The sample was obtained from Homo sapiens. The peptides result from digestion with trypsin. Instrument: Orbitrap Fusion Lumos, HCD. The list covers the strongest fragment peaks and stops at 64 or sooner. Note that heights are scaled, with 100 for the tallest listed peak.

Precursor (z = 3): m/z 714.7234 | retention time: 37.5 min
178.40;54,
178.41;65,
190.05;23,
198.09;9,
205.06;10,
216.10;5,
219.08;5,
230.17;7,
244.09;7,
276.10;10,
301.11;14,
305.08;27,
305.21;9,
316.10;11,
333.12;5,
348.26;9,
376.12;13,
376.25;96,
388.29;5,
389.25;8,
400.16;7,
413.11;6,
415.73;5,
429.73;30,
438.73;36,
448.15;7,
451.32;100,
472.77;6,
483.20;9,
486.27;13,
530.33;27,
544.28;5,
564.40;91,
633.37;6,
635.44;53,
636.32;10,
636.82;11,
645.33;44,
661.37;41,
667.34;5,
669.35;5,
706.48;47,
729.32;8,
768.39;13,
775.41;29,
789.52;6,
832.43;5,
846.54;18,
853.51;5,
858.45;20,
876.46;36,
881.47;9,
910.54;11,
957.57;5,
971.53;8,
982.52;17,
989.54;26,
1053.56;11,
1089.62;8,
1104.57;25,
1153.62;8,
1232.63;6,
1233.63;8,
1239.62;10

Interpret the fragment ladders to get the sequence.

For precursor m/z 714.7234 and charge 3+: neutral mass 2141.148 Da.

Reading from the C-terminal end, the y series starts at water plus a proton (19.018):
y1 451.32: +432.30 = K(+304.21)
y2 564.40: +113.08 = L/I
y3 635.44: +71.04 = A
y4 706.48: +71.04 = A
y5 853.51: +147.03 = M(+15.99)
y6 910.54: +57.03 = G
y8 1153.62: +243.08 = maybe D + Q, or E + N; order not shown
Subtract the last y ion from the whole peptide (MH+): 988.54 = a gap (residues unknown)

b ladder, starting at 1.007 for a proton, read from the N-terminus:
b1 376.25: +375.24 = A with the terminal +304.21
b3 530.33: +154.08 = maybe G + P; order not shown
b4 661.37: +131.04 = M
b5 775.41: +114.04 = N
b6 876.46: +101.05 = T
b7 989.54: +113.08 = L/I
b8 1104.57: +115.03 = D
b9 1232.63: +128.06 = Q

These steps get as far as [TMTpro]-A<gap 154.08>MNTLDQGM[Oxidation]AALK[TMTpro], leaving the gaps open. Mass does not tell L from I, so L stands for either.

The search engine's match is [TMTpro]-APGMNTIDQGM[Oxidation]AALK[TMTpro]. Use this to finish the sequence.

154.08 = PG (calculated 154.074)
Calculated mass 2141.147 Da; observed 2141.148 Da.

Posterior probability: 99%
Identified fragments: 451.32 (y1), 376.25 (b1), 564.40 (y2), 635.44 (y3), 706.48 (y4), 661.37 (b4), 876.46 (b6), 775.41 (b5), 530.33 (b3), 989.54 (b7), 1104.57 (b8), 858.45 (b6-H2O), 846.54 (y6-CH4SO), 301.11 (int. DQG), 910.54 (y6), 205.06 (int. GM[Oxidation]), 276.10 (int. GM[Oxidation]A), 305.21 (whole tag), 198.09 (int. NT-H2O), 348.26 (a1), 1233.63 (b9 isotope), 1089.62 (y8-CH4SO), 1153.62 (y8), 971.53 (b7-H2O), 244.09 (int. DQ), 400.16 (int. PGMN), 448.15 (int. DQGM[Oxidation]), 633.37 (a4), 789.52 (y5-CH4SO), 1232.63 (b9), 219.08 (int. M[Oxidation]A), 853.51 (y5), 216.10 (int. NT), 333.12 (int. QGM[Oxidation])